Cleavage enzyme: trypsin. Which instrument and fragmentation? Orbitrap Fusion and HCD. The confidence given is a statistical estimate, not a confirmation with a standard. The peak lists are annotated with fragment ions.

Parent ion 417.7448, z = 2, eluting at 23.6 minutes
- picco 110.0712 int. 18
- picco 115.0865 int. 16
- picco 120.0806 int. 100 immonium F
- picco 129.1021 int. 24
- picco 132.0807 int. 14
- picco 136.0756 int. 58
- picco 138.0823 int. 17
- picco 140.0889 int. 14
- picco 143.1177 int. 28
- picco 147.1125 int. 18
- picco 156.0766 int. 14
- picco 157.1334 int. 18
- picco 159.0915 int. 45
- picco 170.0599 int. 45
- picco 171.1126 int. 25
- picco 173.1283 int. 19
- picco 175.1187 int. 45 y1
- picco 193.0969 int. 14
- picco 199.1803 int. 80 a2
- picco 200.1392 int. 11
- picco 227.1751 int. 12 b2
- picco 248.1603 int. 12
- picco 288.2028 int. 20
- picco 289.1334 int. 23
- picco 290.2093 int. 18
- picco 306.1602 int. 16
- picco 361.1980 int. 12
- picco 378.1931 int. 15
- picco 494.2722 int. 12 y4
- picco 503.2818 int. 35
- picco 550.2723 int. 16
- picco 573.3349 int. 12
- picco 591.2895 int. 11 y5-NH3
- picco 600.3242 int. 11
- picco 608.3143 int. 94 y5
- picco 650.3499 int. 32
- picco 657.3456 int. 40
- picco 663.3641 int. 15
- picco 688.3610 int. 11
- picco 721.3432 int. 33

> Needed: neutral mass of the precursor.
Applying (m/z − 1.00728) × 2 yields 833.475 Da.

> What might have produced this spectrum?
#1 LINTAFR 95%

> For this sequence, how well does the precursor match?
Compared with the calculated m/z (417.7452), the error amounts to -1.1 ppm.

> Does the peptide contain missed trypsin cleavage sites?
Zero.

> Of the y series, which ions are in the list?
y1, y4 and y5.

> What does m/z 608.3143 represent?
m/z 608.3143: y5, the last 5 residues (NTAFR), charge 1+.